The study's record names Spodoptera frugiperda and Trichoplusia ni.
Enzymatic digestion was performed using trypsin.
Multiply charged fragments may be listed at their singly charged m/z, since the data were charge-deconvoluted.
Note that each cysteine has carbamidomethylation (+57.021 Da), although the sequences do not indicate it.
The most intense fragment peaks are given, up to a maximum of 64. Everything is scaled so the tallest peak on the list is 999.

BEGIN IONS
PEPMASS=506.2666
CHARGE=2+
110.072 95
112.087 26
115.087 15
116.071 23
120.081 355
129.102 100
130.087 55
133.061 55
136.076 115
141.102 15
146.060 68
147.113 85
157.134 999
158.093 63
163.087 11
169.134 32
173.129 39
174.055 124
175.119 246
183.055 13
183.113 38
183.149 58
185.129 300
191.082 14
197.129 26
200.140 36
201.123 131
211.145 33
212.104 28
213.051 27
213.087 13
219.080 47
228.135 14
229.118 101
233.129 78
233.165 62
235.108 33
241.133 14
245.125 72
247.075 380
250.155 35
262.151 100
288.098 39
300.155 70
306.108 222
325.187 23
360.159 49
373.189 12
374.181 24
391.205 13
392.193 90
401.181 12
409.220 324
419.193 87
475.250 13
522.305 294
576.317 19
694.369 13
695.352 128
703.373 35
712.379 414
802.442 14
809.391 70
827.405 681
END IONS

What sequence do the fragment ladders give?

For the precursor at m/z 506.2666 in charge state 2+, the neutral mass is 1010.519 Da.

y ladder as read from the C-terminus, with water plus a proton (19.018) as the base:
y1 175.119: +156.101 = R
y2 262.151: +87.032 = S
y3 409.220: +147.069 = F
y4 522.305: +113.085 = L/I
y5 712.379: +190.074 = W(+3.99)
y6 827.405: +115.026 = D
Last y -> MH+ (whole peptide): 184.12 = a gap, perhaps A + L/I

For the b series, read from the N-terminus and start from a proton (1.007):
b2 185.129: +184.122 = a gap, perhaps A + L/I
b3 300.155: +115.026 = D

Combined: [184.122]DW[Trp->Kynurenin]LFSR. These steps give only the mass of each gap. Mass does not tell L from I, so L stands for either.

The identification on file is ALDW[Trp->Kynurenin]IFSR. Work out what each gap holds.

184.122: AL, 184.121 by calculation
Peptide mass: 1010.519 Da (calculated).

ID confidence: 90%
Ion assignments: 112.087 R-NH3 immonium; 120.081 F immonium; 157.134 a2; 158.093 y1-NH3; 175.119 y1; 185.129 b2; 201.123 int LD-CO; 229.118 int LD; 235.108 int FS; 245.125 y2-NH3; 262.151 y2; 300.155 b3; 306.108 int DW[Trp->Kynurenin]; 391.205 y3-H2O; 392.193 y3-NH3; 409.220 y3; 419.193 int LDW[Trp->Kynurenin]; 522.305 y4; 694.369 y5-H2O; 695.352 y5-NH3; 712.379 y5; 809.391 y6-H2O; 827.405 y6